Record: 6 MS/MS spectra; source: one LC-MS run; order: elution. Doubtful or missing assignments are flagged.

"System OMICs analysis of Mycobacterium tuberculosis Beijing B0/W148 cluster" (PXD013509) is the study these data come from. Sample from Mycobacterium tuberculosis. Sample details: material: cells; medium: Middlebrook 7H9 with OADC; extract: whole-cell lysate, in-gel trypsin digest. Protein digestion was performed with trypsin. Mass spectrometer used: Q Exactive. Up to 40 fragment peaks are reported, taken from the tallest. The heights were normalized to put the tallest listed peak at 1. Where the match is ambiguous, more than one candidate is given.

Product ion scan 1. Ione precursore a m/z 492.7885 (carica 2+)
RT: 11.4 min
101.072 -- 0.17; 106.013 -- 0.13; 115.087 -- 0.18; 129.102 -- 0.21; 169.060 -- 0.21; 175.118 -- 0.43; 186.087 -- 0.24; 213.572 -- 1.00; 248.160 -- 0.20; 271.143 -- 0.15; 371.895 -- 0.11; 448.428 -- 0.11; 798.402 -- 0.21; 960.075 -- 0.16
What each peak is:
101.072  immonium Q
115.087  a2
175.118  y1
271.143  b3
Candidate sequences:
  AAQAAQLRR (35%)
Precursor neutral mass: 983.562 Da

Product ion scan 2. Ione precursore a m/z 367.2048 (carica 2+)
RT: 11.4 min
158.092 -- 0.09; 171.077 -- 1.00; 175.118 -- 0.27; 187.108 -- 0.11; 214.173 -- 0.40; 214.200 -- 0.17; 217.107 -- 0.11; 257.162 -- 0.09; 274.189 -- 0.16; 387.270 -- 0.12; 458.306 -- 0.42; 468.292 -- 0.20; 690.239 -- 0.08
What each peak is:
158.092  y1-NH3
175.118  y1
387.270  y3
458.306  y4
Candidate sequences:
  M[Oxidation]AGAVLR (70%)
Precursor neutral mass: 732.395 Da

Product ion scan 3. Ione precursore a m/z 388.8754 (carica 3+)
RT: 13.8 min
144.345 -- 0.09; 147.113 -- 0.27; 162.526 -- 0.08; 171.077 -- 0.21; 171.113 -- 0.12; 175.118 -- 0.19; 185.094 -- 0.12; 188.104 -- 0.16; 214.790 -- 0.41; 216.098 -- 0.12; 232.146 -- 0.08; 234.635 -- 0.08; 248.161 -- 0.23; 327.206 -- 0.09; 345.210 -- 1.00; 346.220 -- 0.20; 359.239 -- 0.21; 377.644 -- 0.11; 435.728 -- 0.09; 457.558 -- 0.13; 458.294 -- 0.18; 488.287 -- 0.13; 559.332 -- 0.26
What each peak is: nothing assigned
Candidate sequences: unassigned
Precursor neutral mass: 1163.604 Da

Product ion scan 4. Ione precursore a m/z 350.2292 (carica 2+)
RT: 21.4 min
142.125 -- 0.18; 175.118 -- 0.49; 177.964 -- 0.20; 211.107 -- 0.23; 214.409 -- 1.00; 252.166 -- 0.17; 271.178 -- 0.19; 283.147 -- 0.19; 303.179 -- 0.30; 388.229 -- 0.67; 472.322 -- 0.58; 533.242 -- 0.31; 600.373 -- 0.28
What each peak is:
175.118  y1
472.322  y4
600.373  y6
Candidate sequences:
  VAGLIAR (55%)
Precursor neutral mass: 698.444 Da

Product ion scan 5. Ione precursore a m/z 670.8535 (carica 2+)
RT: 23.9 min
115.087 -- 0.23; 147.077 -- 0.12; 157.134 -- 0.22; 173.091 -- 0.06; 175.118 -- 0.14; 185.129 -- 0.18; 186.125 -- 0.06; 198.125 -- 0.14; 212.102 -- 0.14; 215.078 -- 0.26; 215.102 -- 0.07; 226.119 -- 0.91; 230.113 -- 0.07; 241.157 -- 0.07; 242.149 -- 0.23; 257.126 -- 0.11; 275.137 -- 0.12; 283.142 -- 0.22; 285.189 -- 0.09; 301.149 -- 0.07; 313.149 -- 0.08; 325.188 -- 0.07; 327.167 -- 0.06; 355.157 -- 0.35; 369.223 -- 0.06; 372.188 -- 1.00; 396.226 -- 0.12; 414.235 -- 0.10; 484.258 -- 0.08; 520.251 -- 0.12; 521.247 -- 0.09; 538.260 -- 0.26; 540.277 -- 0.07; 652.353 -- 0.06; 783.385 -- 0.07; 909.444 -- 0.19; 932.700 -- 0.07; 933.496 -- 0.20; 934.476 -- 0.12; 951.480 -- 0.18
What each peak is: nothing assigned
Candidate sequences: unknown
Precursor neutral mass: 1339.692 Da

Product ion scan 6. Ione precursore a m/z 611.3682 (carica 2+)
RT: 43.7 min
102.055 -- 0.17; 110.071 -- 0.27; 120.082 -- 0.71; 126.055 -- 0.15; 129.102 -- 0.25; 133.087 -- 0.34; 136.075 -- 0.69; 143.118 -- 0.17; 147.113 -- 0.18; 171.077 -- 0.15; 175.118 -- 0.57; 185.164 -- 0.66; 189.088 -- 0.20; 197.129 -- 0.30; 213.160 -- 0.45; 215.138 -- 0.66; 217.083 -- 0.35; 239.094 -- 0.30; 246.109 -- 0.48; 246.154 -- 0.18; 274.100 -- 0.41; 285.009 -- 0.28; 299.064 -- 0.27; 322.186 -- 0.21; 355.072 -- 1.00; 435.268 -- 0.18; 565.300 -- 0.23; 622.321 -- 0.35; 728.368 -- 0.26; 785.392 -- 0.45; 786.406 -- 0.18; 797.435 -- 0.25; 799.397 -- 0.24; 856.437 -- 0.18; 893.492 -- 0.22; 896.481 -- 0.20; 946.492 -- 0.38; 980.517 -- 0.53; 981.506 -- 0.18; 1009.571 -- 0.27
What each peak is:
110.071  immonium H
175.118  y1
185.164  a2
213.160  b2
797.435  y7
896.481  y8
1009.571  y9
Candidate sequences:
  IVIVGDILHSR (45%)
Precursor neutral mass: 1220.722 Da